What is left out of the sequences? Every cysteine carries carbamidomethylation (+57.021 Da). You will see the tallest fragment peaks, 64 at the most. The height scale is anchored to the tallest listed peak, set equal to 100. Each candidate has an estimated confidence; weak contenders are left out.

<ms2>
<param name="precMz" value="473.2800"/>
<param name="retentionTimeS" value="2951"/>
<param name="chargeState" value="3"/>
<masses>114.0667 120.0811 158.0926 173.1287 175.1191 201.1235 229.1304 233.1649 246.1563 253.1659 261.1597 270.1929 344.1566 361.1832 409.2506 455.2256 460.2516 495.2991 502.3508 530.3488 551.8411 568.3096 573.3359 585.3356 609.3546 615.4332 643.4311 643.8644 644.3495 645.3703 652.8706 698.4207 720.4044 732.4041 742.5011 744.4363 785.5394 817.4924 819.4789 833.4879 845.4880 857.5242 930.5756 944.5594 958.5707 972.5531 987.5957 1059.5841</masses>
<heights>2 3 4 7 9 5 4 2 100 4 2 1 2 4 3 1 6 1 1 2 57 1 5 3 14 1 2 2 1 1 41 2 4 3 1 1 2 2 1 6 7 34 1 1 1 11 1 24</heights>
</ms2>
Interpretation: ISDIRLFIVDAR (99%)
Share of listed intensity explained: 76%
Protein: NSFL1 cofactor p47 (NSFL1C, Q9UNZ2)
Position in protein: 318-329
Order not fixed by the main ion series: none
Labelled peaks: 120.0811 [immonium F], 158.0926 [y1-NH3], 173.1287 [a2], 175.1191 [y1], 201.1235 [b2], 229.1304 [y2-NH3], 233.1649 [int LF-CO], 246.1563 [y2], 261.1597 [int LF], 270.1929 [int IR], 344.1566 [y3-NH3], 361.1832 [y3], 460.2516 [y4], 495.2991 [y8^2+], 530.3488 [int IRLF], 551.8411 [y9^2+], 568.3096 [b5-NH3], 573.3359 [y5], 585.3356 [b5], 609.3546 [y10^2+], 643.8644 [y11-H2O^2+], 652.8706 [y11^2+], 698.4207 [b6], 720.4044 [y6], 817.4924 [a7], 833.4879 [y7], 845.4880 [b7], 930.5756 [a8], 958.5707 [b8]

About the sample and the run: Taxonomy: Homo sapiens. Proteolytic enzyme: trypsin. Fragmentation mode: HCD.